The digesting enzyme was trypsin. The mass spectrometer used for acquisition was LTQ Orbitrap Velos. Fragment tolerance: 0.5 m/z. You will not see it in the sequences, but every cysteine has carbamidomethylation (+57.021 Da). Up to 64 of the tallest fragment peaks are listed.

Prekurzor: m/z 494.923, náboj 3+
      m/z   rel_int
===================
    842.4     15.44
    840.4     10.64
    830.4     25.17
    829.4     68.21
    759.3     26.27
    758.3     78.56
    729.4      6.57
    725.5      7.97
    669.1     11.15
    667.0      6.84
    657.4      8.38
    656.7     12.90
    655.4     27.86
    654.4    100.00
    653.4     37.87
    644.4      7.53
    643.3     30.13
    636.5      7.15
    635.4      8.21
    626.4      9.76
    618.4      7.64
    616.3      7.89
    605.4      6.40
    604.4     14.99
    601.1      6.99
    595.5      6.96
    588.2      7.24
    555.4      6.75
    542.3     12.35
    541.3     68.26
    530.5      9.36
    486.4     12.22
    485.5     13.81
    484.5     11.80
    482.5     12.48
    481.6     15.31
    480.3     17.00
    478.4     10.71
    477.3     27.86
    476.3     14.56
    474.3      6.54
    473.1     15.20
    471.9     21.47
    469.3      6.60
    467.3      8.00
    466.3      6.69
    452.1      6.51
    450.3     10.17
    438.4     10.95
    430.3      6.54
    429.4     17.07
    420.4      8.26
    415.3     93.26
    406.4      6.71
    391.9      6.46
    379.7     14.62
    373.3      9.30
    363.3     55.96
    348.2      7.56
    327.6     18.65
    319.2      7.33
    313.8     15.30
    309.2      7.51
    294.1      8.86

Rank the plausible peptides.
VAIEAGIADYWFK (99%)

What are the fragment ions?
294.1 y2; 327.6 b7++; 363.3 b8++; 379.7 y5++; 415.3 y6++; 466.3 b5-H2O; 471.9 y7++; 480.3 y3; 541.3 b6; 542.3 b6 isotope; 643.3 y4; 644.4 y4 isotope; 654.4 b7; 655.4 b7 isotope; 656.7 y11++; 669.1 b12++; 725.5 b8; 758.3 y5; 759.3 y5 isotope; 829.4 y6; 830.4 y6 isotope; 840.4 b9